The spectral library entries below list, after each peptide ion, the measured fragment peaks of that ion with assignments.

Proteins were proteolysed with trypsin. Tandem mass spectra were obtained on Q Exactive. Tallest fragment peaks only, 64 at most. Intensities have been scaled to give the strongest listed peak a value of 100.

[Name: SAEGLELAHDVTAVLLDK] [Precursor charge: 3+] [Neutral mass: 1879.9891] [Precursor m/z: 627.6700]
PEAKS
102.054 (18) immonium E | 110.071 (18) immonium H | 120.080 (4) | 129.102 (15) y1-H2O | 130.050 (2) | 130.086 (14) y1-NH3
143.117 (12) internal GL-CO | 147.112 (19) y1 | 157.131 (2) | 159.076 (46) b2 | 171.112 (10) internal GL | 173.091 (5) internal TA
173.127 (2) | 175.119 (3) | 187.070 (4) internal EG | 199.180 (2) | 201.087 (2) internal AE | 207.112 (2)
209.102 (2) internal AH | 215.137 (2) internal LE-CO | 242.006 (2) | 243.133 (5) internal LE | 253.092 (4) internal HD | 254.147 (2)
260.119 (2) a3 | 261.155 (100) | 262.139 (24) y2 | 300.154 (11) internal EGL | 324.127 (3) internal AHD | 369.174 (3)
369.220 (4) | 375.223 (19) y3 | 387.186 (3) internal DVTA | 411.186 (3) | 423.195 (3) internal AHDV | 429.197 (3) internal EGLE
442.364 (3) | 442.423 (3) | 488.307 (12) y4 | 508.284 (3) | 591.331 (4) y11++ | 595.304 (2)
658.410 (3) y6 | 759.451 (4) y7 | 808.457 (2) | 936.462 (3) | 964.462 (3) | 973.553 (6) y9
1008.519 (3) | 1110.608 (21) y10 | 1235.625 (3) | 1405.763 (7) y13-H2O | 1873.958 (3)
Estimated probability: 99%

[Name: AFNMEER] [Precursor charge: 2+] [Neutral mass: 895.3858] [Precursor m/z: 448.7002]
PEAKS
103.054 (1) | 110.071 (5) | 112.087 (1) immonium R-NH3 | 115.086 (1) | 116.071 (2) | 120.081 (100) immonium F
129.102 (18) | 130.086 (6) | 136.075 (10) | 143.081 (11) | 143.117 (1) | 147.113 (8)
149.023 (4) | 168.055 (1) | 170.091 (2) | 173.128 (3) | 175.118 (18) y1 | 187.106 (1)
191.085 (7) | 191.117 (44) a2 | 201.123 (1) | 203.102 (2) | 207.098 (3) | 219.079 (1)
219.112 (5) b2 | 224.102 (1) | 225.041 (1) | 226.118 (1) | 227.102 (1) | 229.062 (1)
244.126 (1) | 244.166 (1) | 246.090 (3) internal NM | 262.119 (2) internal FN | 269.123 (2) | 287.132 (2) y2-NH3
304.160 (15) y2 | 315.175 (6) | 318.175 (1) | 333.102 (2) | 337.094 (2) | 360.027 (2)
361.025 (6) | 363.023 (5) | 375.133 (2) internal NME | 398.164 (3) | 415.189 (2) y3-H2O | 416.179 (2) y3-NH3
433.202 (6) y3 | 435.181 (2) | 442.699 (3) | 465.242 (2) | 473.246 (1) | 564.243 (10) y4
643.351 (1) | 661.257 (15) y5-NH3 | 678.283 (39) y5 | 693.376 (1) | 723.042 (11) | 723.328 (1)
808.322 (2) y6-NH3 | 825.354 (2) y6 | 836.319 (1) | 909.658 (1)
Estimated probability: 99%

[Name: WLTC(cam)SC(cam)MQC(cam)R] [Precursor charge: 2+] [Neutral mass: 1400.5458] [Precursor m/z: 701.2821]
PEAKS
102.056 (2) | 104.053 (3) immonium M | 112.031 (4) | 119.082 (9) | 129.066 (3) | 129.102 (2)
130.086 (3) | 132.081 (9) | 133.043 (9) immonium C(cam) | 136.076 (6) | 144.081 (11) | 145.076 (1)
147.113 (3) | 158.093 (3) y1-NH3 | 159.092 (57) immonium W | 170.060 (21) | 175.120 (13) y1 | 187.087 (15)
198.129 (2) | 200.144 (23) | 210.128 (4) | 215.140 (3) internal LT | 216.080 (2) | 227.049 (3)
227.154 (14) | 255.150 (44) | 258.106 (2) | 259.123 (26) | 262.086 (4) internal TC(cam) | 272.070 (2)
272.176 (62) a2 | 283.144 (4) | 297.120 (2) | 300.171 (14) b2 | 312.172 (4) | 318.124 (2) y2-NH3
335.150 (5) y2 | 338.189 (4) | 366.181 (2) | 428.429 (2) | 463.206 (8) y3 | 532.318 (2)
583.774 (2) | 594.248 (14) y4 | 754.275 (13) y5 | 805.580 (3) | 841.314 (34) y6 | 1001.333 (42) y7
1058.335 (4) | 1085.348 (4) y8-NH3 | 1102.396 (100) y8 | 1104.385 (8) | 1215.459 (24) y9 | 1217.441 (3)
Estimated probability: 99%

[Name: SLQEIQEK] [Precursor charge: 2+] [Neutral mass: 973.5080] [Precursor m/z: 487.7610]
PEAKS
101.067 (18) | 128.107 (3) | 130.086 (5) y1-NH3 | 131.118 (2) | 136.075 (2) | 147.112 (8) y1
173.128 (100) a2 | 195.075 (3) | 197.128 (2) | 201.123 (10) b2 | 212.102 (3) | 213.087 (2)
215.138 (2) | 225.123 (2) | 230.113 (4) internal QE-CO | 240.098 (8) internal QE-H2O | 240.133 (3) | 241.080 (5)
242.149 (8) internal LQ | 257.196 (8) | 258.108 (13) internal QE | 258.144 (8) y2-H2O | 276.154 (9) y2 | 324.156 (1)
326.170 (2) | 329.181 (1) b3 | 353.180 (6) internal LQE-H2O | 354.163 (4) | 368.194 (1) | 371.191 (9) internal LQE
386.203 (11) y3-H2O | 387.185 (16) y3-NH3 | 404.213 (8) y3 | 481.242 (3) | 482.227 (2) | 517.297 (12) y4
610.281 (4) | 628.323 (2) y5-H2O | 646.339 (11) y5 | 739.362 (1) | 756.385 (16) y6-H2O | 757.371 (17) y6-NH3
774.399 (8) y6
Estimated probability: 99%

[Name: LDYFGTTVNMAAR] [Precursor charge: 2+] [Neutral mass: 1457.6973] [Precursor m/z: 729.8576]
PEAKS
112.087 (2) immonium R-NH3 | 119.049 (4) | 120.081 (14) immonium F | 136.076 (100) immonium Y | 157.134 (2) | 158.093 (4) y1-NH3
159.077 (5) internal GT | 169.134 (2) | 171.113 (4) | 175.119 (16) y1 | 183.113 (4) | 197.129 (5)
199.108 (4) | 201.124 (10) a2 | 204.135 (5) | 228.134 (2) | 229.118 (21) b2 | 242.114 (3)
246.156 (3) y2 | 251.104 (5) internal DY-CO | 261.156 (4) | 279.097 (3) internal DY | 283.144 (14) internal YF-CO | 297.120 (2)
311.140 (3) internal YF | 315.167 (2) internal TVN | 317.194 (3) y3 | 319.161 (6) | 346.176 (3) | 392.181 (6) b3
448.233 (4) y4 | 502.334 (4) | 514.299 (3) | 516.291 (4) | 545.250 (2) y5-NH3 | 562.278 (10) y5
644.346 (6) | 661.344 (9) y6 | 704.361 (2) | 734.362 (16) | 743.411 (5) | 744.399 (3)
762.394 (19) y7 | 805.402 (11) | 819.389 (3) | 858.439 (5) | 863.441 (15) y8 | 902.457 (5) y9-H2O
903.444 (3) y9-NH3 | 920.463 (62) y9 | 922.458 (4) | 960.549 (5) | 968.467 (4) | 973.470 (11)
1049.511 (4) y10-H2O | 1061.608 (3) | 1067.533 (39) y10 | 1157.603 (4) | 1158.646 (5) | 1159.659 (10)
1160.645 (4) | 1230.592 (7) y11 | 1260.702 (3) | 1345.620 (4) y12
Estimated probability: 99%